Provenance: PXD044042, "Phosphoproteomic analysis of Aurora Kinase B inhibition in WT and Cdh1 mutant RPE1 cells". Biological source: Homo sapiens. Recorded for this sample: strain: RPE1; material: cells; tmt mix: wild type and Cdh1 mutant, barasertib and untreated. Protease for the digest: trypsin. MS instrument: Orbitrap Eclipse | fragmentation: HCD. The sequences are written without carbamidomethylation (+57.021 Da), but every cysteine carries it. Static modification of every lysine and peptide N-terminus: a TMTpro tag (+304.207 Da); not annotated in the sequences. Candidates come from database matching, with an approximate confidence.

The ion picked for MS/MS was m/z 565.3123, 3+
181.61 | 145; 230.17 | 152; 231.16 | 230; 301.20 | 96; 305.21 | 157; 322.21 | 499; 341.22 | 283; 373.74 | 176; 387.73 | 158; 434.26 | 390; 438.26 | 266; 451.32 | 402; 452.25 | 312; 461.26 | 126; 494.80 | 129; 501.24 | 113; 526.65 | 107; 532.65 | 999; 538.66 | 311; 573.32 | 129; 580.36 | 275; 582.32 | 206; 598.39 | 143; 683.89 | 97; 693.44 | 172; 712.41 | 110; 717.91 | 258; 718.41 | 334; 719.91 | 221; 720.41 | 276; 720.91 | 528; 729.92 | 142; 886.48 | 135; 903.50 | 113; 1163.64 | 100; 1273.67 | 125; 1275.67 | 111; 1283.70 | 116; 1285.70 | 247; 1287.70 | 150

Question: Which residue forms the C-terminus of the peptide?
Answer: That is lysine (K).

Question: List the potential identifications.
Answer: RLS[Phospho]MEIEK (95%)

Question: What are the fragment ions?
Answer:
231.16 b1^2+
305.21 whole tag
322.21 b3-H3PO4^2+
387.73 b4-H3PO4^2+
451.32 y1
452.25 b5-H3PO4^2+
501.24 b5^2+
532.65 p-H3PO4^3+
573.32 b7-H3PO4^2+
580.36 y2
693.44 y3
903.50 b5-H3PO4

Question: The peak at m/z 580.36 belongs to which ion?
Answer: m/z 580.36: y2, the last 2 residues (EK), charge 1+.